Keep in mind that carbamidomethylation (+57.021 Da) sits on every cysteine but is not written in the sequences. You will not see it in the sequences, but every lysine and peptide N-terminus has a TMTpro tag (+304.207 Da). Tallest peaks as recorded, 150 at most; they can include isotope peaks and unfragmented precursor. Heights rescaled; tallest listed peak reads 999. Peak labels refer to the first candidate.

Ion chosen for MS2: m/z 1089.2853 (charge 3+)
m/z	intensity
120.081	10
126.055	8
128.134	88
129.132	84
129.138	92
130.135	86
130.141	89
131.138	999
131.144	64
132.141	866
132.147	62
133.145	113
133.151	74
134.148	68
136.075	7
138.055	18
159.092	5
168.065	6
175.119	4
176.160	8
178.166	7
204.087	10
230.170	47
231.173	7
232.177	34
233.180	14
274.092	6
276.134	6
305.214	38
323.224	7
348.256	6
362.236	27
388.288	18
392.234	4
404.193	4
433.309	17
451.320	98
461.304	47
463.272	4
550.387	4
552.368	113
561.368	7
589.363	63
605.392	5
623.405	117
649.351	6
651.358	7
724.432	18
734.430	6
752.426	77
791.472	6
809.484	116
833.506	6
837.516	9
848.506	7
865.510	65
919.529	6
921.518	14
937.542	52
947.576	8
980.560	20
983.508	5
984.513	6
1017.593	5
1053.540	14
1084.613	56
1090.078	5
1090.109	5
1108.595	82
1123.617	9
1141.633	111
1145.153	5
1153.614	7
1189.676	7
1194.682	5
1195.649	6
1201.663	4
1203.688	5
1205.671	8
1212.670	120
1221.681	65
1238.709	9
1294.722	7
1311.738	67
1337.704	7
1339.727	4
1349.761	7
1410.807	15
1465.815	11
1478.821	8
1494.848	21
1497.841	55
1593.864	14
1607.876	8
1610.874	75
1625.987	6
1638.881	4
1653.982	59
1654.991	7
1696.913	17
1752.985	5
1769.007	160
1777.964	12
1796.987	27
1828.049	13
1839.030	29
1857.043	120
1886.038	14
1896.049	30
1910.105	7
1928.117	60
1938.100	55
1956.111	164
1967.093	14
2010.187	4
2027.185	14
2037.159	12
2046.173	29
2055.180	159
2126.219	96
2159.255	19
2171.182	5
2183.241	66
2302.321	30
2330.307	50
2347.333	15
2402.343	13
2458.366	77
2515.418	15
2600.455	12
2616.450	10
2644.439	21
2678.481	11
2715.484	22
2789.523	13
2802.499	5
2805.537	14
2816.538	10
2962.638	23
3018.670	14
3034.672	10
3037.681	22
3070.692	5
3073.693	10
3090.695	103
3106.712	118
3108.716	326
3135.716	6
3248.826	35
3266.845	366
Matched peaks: 131.138 -> reporter, 132.141 -> reporter, 1769.007 -> b10, 1212.670 -> y8, 623.405 -> y3, 809.484 -> y4, 133.145 -> reporter, 552.368 -> y2, 1141.633 -> y7, 451.320 -> y1, 129.138 -> reporter, 130.141 -> reporter, 128.134 -> reporter, 130.135 -> reporter, 129.132 -> reporter, 1108.595 -> b7, 752.426 -> b4, 133.151 -> reporter, 134.148 -> reporter, 1311.738 -> y9, 1221.681 -> b8, 865.510 -> b5, 131.144 -> reporter, 589.363 -> b3, 132.147 -> reporter, 1653.982 -> b9, 1084.613 -> y6, 1497.841 -> y11, 937.542 -> y5, 461.304 -> b2, 305.214 -> cleaved tag, 1839.030 -> b11-NH3, 362.236 -> b1, 724.432 -> a4, 433.309 -> a2, 1410.807 -> y10, 2805.537 -> y19, 2037.159 -> b13-NH3, 120.081 -> imm(F), 837.516 -> a5, 1123.617 -> y7-H2O, 1294.722 -> y9-NH3, 561.368 -> a3, 1654.991 -> b9 isotope, 136.075 -> imm(Y), 1195.649 -> y8-NH3, 276.134 -> internal AGF, 791.472 -> y4-H2O, 919.529 -> y5-H2O, 1625.987 -> a9, 159.092 -> imm(W), 605.392 -> y3-H2O, 404.193 -> internal AGFQ
Assignment: GVQYLNEIKDSVVAGFQWATK
Confidence: 0.99
Elemental formula: C132[13C]21H240N30[15N]6O41 | Calculated mass: 3264.8328 Da | Error: +0.4 ppm | Backbone bonds with an ion: 19 of 20 | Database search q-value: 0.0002 | Order not fixed by the main ion series: N6-E7

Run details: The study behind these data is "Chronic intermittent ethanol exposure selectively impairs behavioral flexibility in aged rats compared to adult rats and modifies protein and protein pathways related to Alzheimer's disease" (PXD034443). Sample organism: Rattus norvegicus. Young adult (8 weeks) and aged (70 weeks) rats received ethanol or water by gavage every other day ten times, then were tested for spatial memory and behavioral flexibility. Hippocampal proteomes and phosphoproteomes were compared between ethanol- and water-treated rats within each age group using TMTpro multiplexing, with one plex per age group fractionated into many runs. Conditions of this sample: material: hippocampus; time: aged (70 weeks old at start); tmt mix: ethanol gavage and water gavage rats; fraction: 23. Peptides were generated by digestion with trypsin. The data come from Q Exactive HF.